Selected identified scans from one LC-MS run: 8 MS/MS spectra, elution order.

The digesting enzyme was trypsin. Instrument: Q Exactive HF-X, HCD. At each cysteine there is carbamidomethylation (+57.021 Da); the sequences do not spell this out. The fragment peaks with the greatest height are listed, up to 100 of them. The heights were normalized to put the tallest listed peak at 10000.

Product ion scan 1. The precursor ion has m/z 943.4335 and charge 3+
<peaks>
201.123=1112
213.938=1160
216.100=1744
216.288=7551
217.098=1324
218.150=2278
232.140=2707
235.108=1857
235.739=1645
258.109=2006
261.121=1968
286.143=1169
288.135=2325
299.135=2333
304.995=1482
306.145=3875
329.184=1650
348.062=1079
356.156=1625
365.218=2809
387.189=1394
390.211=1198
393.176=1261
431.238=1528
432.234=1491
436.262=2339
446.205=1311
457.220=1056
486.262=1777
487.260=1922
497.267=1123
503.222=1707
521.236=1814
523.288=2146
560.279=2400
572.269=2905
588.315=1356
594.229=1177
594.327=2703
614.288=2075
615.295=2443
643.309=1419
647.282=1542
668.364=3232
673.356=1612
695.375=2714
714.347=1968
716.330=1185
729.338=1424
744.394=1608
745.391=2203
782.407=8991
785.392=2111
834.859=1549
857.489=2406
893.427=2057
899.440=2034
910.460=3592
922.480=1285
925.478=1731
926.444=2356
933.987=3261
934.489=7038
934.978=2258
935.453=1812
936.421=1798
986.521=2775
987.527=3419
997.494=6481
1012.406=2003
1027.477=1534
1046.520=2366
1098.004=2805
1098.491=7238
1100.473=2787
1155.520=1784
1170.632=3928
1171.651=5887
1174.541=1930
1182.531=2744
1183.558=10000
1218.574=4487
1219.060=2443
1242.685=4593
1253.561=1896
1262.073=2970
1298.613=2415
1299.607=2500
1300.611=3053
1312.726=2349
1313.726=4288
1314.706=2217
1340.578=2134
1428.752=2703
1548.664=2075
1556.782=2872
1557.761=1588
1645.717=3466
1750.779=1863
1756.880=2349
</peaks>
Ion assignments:
| m/z | ion |
|---|---|
| 218.150 | y2 |
| 365.218 | y3 |
| 436.262 | y4 |
| 695.375 | y7 |
| 782.407 | y8 |
| 910.460 | y9 |
| 997.494 | y10 |
| 1183.558 | y11 |
| 1298.613 | y12 |
| 1750.779 | y16 |
| 1098.004 | y20++ |
| 1218.574 | y23++ |
| 1262.073 | y24++ |
| 306.145 | b3 |
| 393.176 | b4 |
| 521.236 | b6 |
| 1645.717 | b16 |
| 201.123 | y2-NH3 |
| 893.427 | y9-NH3 |
| 1174.541 | y22-NH3++ |
| 1253.561 | y24-NH3++ |
| 288.135 | b3-H2O |
| 446.205 | b5-H2O |
| 503.222 | b6-H2O |
| 216.100 | internal SAG |
| 329.184 | internal SAGL |
| 1299.607 | y12 isotope |
| 1300.611 | y12 2nd isotope |
ID: SAFSAGLGYSHTTSYDWSQSSATAFAK 98%
Precursor neutral mass: 2827.279 Da

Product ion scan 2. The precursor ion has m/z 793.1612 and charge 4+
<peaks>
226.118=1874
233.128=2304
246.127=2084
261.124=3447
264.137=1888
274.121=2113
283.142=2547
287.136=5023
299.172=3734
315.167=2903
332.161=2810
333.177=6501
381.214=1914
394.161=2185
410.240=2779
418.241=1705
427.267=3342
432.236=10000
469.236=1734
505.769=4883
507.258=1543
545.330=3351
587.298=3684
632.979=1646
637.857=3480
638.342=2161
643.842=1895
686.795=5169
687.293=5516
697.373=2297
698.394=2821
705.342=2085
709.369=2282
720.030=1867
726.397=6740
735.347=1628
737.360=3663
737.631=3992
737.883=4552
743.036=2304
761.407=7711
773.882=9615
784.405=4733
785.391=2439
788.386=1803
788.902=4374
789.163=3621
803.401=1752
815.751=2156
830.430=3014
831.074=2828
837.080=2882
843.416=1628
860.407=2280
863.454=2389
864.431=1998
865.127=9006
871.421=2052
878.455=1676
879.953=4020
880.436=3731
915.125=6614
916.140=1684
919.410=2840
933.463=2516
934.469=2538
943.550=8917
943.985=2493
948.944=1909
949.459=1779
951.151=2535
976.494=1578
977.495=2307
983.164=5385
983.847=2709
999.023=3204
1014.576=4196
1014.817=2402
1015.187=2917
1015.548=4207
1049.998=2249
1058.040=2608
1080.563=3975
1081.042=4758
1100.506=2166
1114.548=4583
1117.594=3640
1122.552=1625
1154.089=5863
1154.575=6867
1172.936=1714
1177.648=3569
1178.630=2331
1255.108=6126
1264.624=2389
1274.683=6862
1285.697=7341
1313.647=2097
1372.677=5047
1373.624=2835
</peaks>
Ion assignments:
| m/z | ion |
|---|---|
| 333.177 | y3 |
| 545.330 | y5 |
| 943.550 | y9 |
| 1014.576 | y10 |
| 1177.648 | y11 |
| 637.857 | y12++ |
| 878.455 | y16++ |
| 999.023 | y18++ |
| 1080.563 | y19++ |
| 1154.089 | y20++ |
| 915.125 | y24+++ |
| 976.494 | y26+++ |
| 427.267 | b4 |
| 726.397 | b7 |
| 863.454 | b8 |
| 432.236 | b8++ |
| 505.769 | b9++ |
| 587.298 | b10++ |
| 643.842 | b11++ |
| 743.036 | b19+++ |
| 315.167 | y3-H2O |
| 697.373 | y13-H2O++ |
| 933.463 | y17-H2O++ |
| 226.118 | b2-NH3 |
| 410.240 | b4-NH3 |
| 638.342 | b6-NH3 |
| 709.369 | b7-NH3 |
| 871.421 | b15-NH3++ |
| 1255.108 | b22-NH3++ |
| 788.902 | precursor-NH3++++ |
| 299.172 | internal NAL |
| 332.161 | internal PYA |
ID: KNALPMAHFYLQQTDHPYAPTTVIVEGK 99%
Precursor neutral mass: 3168.616 Da

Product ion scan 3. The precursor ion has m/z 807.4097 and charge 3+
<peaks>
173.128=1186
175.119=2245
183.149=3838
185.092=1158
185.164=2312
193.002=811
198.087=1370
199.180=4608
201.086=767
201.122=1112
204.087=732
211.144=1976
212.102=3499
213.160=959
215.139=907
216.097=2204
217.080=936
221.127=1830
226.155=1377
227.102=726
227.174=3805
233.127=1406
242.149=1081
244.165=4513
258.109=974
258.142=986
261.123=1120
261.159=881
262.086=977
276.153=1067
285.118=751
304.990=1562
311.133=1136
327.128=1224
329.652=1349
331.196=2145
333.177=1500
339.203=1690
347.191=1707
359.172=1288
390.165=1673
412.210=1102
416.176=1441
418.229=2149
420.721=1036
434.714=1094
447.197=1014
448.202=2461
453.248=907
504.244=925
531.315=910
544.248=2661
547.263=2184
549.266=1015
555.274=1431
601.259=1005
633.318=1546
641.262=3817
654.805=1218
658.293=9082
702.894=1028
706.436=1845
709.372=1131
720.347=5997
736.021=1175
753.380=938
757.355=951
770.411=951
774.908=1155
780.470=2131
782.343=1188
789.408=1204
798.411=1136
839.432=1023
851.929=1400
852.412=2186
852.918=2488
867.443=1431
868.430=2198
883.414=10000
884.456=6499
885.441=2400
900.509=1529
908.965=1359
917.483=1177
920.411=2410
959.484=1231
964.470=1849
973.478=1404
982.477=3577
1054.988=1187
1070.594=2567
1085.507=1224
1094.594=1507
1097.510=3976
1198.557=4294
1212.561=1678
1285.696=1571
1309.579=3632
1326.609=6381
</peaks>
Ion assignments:
| m/z | ion |
|---|---|
| 244.165 | y2 |
| 331.196 | y3 |
| 418.229 | y4 |
| 633.318 | y6 |
| 720.347 | y7 |
| 883.414 | y8 |
| 982.477 | y9 |
| 1097.510 | y10 |
| 549.266 | y10++ |
| 1198.557 | y11 |
| 1326.609 | y12 |
| 227.174 | b2 |
| 770.411 | b7 |
| 884.456 | b8 |
| 1094.594 | b10 |
| 226.155 | y2-H2O |
| 1309.579 | y12-NH3 |
| 654.805 | y12-H2O++ |
| 753.380 | b7-NH3 |
| 867.443 | b8-NH3 |
| 964.470 | b9-NH3 |
| 199.180 | a2 |
| 339.203 | internal PIQ |
| 359.172 | internal PNF |
| 447.197 | internal NFGQ |
| 544.248 | internal PNFGQ |
| 555.274 | internal PIQTD |
| 658.293 | internal PNFGQN |
ID: LLPNFGQNPIQTDVYSNTSSPK 99%
Precursor neutral mass: 2419.207 Da

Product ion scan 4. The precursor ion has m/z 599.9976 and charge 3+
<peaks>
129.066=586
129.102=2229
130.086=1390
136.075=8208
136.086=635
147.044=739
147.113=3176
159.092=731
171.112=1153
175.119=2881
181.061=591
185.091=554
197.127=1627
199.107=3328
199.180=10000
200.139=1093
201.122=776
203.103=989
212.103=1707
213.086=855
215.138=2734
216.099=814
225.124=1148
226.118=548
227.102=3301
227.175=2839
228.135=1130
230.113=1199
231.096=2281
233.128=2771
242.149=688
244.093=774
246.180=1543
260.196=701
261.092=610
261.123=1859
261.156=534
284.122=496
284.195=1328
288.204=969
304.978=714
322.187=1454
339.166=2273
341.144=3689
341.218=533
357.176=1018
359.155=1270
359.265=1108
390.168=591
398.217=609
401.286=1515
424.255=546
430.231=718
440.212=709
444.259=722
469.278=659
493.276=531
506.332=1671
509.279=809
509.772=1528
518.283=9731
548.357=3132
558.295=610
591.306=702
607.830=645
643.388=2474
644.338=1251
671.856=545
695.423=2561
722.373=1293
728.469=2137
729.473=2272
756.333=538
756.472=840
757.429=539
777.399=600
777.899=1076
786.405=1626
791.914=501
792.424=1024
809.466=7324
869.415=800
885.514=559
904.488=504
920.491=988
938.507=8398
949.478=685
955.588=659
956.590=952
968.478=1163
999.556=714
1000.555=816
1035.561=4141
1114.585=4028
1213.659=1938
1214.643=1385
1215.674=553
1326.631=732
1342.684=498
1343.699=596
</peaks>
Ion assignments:
| m/z | ion |
|---|---|
| 147.113 | y1 |
| 246.180 | y2 |
| 359.265 | y3 |
| 506.332 | y4 |
| 643.388 | y5 |
| 756.472 | y6 |
| 885.514 | y7 |
| 999.556 | y8 |
| 1114.585 | y9 |
| 1213.659 | y10 |
| 1342.684 | y11 |
| 671.856 | y11++ |
| 722.373 | y12++ |
| 786.405 | y14++ |
| 227.175 | b2 |
| 284.195 | b3 |
| 129.102 | y1-H2O |
| 130.086 | y1-NH3 |
| 777.399 | y14-H2O++ |
| 777.899 | y14-NH3++ |
| 199.180 | a2 |
| 212.103 | internal GAT-H2O |
| 230.113 | internal GAT |
| 242.149 | internal LGA |
| 339.166 | internal NEI-H2O |
| 357.176 | internal NEI |
| 359.155 | internal GATE |
| 398.217 | internal IHF |
| 1000.555 | y8 isotope |
| 1343.699 | y11 isotope |
ID: ILGATEVDNEIHFLVK 99%
Precursor neutral mass: 1796.971 Da

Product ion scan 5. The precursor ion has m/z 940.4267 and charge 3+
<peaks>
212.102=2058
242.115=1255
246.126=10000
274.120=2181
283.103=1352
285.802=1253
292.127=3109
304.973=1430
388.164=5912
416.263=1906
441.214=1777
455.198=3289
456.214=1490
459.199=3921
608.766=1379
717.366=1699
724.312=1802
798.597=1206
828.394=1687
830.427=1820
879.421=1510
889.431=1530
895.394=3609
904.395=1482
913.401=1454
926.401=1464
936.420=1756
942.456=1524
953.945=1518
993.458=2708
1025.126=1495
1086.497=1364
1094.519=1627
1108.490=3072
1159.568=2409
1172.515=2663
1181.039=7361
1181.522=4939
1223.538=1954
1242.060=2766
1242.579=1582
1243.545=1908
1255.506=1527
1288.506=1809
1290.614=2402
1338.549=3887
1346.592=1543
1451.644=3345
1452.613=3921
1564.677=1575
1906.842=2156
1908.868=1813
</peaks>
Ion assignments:
| m/z | ion |
|---|---|
| 441.214 | y3 |
| 1108.490 | y10 |
| 1223.538 | y11 |
| 1338.549 | y12 |
| 1451.644 | y13 |
| 1906.842 | y17 |
| 953.945 | y17++ |
| 1181.039 | y21++ |
| 274.120 | b2 |
| 388.164 | b3 |
| 459.199 | b4 |
| 913.401 | b8 |
| 1172.515 | y21-NH3++ |
| 895.394 | b8-H2O |
| 1181.522 | b22-NH3++ |
| 246.126 | a2 |
| 212.102 | internal NP |
| 455.198 | internal PGWN |
ID: CINAPGWNPNMILDDGGDSTHLMYK 90%
Precursor neutral mass: 2818.258 Da

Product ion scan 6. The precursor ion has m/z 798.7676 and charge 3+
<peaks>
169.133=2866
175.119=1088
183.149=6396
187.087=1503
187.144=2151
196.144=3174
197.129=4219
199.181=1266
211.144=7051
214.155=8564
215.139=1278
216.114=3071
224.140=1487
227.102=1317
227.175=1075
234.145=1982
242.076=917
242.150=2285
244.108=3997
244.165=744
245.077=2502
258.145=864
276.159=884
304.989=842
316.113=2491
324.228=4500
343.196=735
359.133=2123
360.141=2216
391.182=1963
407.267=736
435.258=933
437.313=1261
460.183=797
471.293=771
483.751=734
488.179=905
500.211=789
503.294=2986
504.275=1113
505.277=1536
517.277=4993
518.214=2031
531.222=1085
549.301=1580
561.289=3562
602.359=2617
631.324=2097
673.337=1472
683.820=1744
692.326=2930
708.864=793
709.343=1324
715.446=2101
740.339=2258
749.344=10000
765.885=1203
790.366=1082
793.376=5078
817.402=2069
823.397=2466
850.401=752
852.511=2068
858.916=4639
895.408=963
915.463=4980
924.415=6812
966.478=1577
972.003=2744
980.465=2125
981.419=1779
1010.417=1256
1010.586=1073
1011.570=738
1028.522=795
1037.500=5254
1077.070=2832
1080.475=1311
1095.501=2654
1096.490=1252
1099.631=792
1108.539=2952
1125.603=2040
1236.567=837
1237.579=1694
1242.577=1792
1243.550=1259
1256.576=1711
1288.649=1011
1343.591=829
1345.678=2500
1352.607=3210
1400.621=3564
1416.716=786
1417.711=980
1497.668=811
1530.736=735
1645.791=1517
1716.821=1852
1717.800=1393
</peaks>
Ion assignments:
| m/z | ion |
|---|---|
| 175.119 | y1 |
| 503.294 | y4 |
| 602.359 | y5 |
| 715.446 | y6 |
| 852.511 | y7 |
| 1010.586 | y9 |
| 1125.603 | y10 |
| 1288.649 | y11 |
| 1345.678 | y12 |
| 673.337 | y12++ |
| 1416.716 | y13 |
| 708.864 | y13++ |
| 1530.736 | y14 |
| 765.885 | y14++ |
| 1645.791 | y15 |
| 823.397 | y15++ |
| 1716.821 | y16 |
| 858.916 | y16++ |
| 915.463 | y17++ |
| 972.003 | y18++ |
| 1077.070 | y20++ |
| 242.150 | b2 |
| 850.401 | y16-NH3++ |
| 224.140 | b2-H2O |
| 435.258 | b4-NH3 |
| 214.155 | a2 |
| 324.228 | internal IPI |
| 437.313 | internal IPII |
| 1417.711 | y13 isotope |
ID: QIPIIIADNAGYDSAHLVSQLR 99%
Precursor neutral mass: 2393.281 Da

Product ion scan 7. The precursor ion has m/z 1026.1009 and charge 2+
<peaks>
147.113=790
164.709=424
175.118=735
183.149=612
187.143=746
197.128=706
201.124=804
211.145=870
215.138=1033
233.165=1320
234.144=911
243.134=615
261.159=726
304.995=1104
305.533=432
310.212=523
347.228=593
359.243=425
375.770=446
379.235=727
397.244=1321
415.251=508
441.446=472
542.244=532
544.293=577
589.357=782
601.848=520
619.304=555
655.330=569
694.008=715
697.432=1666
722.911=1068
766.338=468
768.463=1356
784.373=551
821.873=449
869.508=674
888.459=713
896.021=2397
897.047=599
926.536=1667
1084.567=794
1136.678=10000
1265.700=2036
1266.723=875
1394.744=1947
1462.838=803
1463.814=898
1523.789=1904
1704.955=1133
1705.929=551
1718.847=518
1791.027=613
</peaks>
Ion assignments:
| m/z | ion |
|---|---|
| 147.113 | y1 |
| 234.144 | y2 |
| 347.228 | y3 |
| 589.357 | y5 |
| 888.459 | y8 |
| 1791.027 | y16 |
| 896.021 | y16++ |
| 261.159 | b2 |
| 1462.838 | b13 |
| 1704.955 | b15 |
| 722.911 | b13-H2O++ |
| 233.165 | a2 |
| 542.244 | internal PSDIE |
| 655.330 | internal PSDIEI |
ID: FLPLNILRPVPSDIEISK 90%
Precursor neutral mass: 2050.187 Da

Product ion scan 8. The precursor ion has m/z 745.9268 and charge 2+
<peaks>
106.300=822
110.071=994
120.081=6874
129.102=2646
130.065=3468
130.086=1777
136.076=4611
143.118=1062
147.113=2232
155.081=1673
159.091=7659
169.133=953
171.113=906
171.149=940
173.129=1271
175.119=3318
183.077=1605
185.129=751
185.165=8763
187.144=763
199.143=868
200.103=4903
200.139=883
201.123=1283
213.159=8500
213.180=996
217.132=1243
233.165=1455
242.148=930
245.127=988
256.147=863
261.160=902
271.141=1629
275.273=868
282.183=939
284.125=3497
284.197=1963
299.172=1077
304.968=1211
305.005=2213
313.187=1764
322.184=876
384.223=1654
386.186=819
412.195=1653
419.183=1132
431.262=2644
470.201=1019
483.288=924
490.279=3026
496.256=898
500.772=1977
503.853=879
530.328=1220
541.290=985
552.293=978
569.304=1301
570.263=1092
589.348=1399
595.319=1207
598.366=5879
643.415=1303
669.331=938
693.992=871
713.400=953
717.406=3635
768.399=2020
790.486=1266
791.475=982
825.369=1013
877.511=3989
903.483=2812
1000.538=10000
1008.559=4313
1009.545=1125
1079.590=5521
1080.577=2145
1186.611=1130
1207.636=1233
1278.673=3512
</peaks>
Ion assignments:
| m/z | ion |
|---|---|
| 147.113 | y1 |
| 431.262 | y4 |
| 530.328 | y5 |
| 643.415 | y6 |
| 790.486 | y7 |
| 877.511 | y8 |
| 1008.559 | y9 |
| 1079.590 | y10 |
| 1207.636 | y11 |
| 1278.673 | y12 |
| 213.159 | b2 |
| 284.197 | b3 |
| 483.288 | b5 |
| 129.102 | y1-H2O |
| 130.086 | y1-NH3 |
| 595.319 | y11-H2O++ |
| 185.165 | a2 |
| 271.141 | internal AQA |
| 313.187 | internal LAQ |
| 384.223 | internal LAQA |
| 120.081 | F immonium |
ID: VLAQAMSFLVNGIK 99%
Precursor neutral mass: 1489.839 Da